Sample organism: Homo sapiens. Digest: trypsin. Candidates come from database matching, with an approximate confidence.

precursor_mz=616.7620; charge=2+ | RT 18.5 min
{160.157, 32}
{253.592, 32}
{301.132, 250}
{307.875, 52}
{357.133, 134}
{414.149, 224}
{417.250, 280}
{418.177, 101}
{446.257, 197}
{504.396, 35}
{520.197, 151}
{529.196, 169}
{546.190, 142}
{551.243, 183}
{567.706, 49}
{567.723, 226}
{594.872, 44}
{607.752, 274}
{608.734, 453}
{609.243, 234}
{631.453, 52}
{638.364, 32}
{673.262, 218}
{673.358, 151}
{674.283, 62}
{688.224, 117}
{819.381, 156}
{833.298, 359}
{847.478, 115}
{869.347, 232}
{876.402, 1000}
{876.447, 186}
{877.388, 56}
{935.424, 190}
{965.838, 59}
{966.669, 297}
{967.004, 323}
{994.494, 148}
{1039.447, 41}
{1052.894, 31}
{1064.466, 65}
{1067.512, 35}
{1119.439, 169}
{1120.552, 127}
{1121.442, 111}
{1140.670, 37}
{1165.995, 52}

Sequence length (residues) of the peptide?
A total of 9 residues.

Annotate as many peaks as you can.
ion	m/z
b3	414.149
y3	417.250
parent-18^2+	607.752
b5	688.224
y6	819.381
y7	876.402
y8	1119.439

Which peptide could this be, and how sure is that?
1. IY(+79.97)GC(+57.02)NQIER (confidence 99%)